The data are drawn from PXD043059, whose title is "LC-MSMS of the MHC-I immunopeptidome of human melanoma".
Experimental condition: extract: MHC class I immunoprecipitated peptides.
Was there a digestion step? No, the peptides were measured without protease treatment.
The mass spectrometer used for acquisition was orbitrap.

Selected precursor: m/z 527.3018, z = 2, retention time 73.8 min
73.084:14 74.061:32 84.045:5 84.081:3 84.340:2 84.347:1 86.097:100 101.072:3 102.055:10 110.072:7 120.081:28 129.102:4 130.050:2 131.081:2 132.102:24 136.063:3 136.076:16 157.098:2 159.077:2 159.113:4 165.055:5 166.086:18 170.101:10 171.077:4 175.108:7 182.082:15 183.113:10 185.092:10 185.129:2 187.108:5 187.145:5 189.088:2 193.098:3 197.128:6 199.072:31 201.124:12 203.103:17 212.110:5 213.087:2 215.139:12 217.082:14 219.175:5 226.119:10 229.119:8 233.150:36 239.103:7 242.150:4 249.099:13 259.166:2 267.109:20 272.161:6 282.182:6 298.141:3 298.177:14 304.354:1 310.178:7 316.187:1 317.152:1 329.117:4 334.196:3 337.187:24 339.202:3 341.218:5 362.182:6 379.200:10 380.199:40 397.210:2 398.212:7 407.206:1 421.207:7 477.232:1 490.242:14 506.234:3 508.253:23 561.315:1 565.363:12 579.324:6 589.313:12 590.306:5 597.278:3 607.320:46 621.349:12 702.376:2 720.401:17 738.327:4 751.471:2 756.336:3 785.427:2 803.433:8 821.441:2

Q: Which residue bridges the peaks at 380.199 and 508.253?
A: The step is 128.054; glutamine (Q) has residue mass 128.059 and matches it.

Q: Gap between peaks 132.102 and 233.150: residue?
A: For a gap of 101.048, the match is threonine (T), with residue mass 101.048.

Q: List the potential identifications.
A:
- EHLQVITTL (very high, 99%)

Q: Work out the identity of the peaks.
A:
86.097 imm(L/I)
607.320 b5
380.199 b3
233.150 y2
74.061 imm(T)
132.102 y1
508.253 b4
267.109 b2
203.103 internal TT
720.401 b6
490.242 b4-H2O
249.099 b2-H2O
589.313 b5-H2O
215.139 y2-H2O
102.055 a1
185.092 internal TT-H2O
803.433 b7-H2O
175.108 internal TT-CO
110.072 imm(H)
579.324 a5
362.182 b3-H2O
341.218 internal LQV
84.045 imm(E-H2O)
242.150 internal LQ
101.072 imm(Q)
334.196 y3
316.187 y3-H2O

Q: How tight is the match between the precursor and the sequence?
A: Theory gives m/z 527.3006; the error is then +2.3 ppm.

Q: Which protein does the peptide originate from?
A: Ankycorbin (RAI14, Q9P0K7), residues 732 to 740.

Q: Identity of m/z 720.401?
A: The ion at m/z 720.401 is b6, corresponding to the first 6 residues (EHLQVI), charge 1+.